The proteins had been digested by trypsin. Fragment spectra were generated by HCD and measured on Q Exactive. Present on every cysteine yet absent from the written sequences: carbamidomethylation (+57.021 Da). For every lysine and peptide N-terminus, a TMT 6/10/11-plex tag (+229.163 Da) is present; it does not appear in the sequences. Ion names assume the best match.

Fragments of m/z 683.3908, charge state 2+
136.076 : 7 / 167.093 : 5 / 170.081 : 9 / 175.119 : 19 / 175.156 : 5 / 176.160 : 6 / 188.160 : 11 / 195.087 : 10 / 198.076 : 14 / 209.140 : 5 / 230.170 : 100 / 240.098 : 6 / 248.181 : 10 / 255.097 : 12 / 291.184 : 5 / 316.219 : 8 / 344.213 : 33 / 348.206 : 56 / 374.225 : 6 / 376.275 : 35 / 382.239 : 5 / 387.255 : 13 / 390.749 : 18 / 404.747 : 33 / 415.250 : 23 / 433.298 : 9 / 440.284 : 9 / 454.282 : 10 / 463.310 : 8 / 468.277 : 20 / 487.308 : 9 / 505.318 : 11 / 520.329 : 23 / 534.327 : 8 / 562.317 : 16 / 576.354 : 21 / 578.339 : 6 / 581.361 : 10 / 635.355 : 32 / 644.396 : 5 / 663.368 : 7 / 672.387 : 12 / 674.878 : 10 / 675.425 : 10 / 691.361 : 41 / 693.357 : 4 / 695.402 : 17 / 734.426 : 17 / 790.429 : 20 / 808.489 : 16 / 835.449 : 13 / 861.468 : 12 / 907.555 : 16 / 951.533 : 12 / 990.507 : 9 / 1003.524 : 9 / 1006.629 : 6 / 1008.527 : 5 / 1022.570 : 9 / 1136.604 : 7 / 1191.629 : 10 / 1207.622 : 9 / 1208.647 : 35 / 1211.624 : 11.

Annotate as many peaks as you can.
376.275 (y1), 505.318 (y2), 576.354 (y3), 675.425 (y4), 951.533 (y6), 1022.570 (y7), 344.213 (b1), 415.250 (b2), 562.317 (b3), 691.361 (b4), 790.429 (b5), 861.468 (b6), 990.507 (b7), 487.308 (y2-H2O), 316.219 (a1), 387.255 (a2), 534.327 (a3), 663.368 (a4), 674.878 (precursor-NH3++), 230.170 (cleaved tag)

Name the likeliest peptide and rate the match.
{"NAFEVAEK": "almost certain"}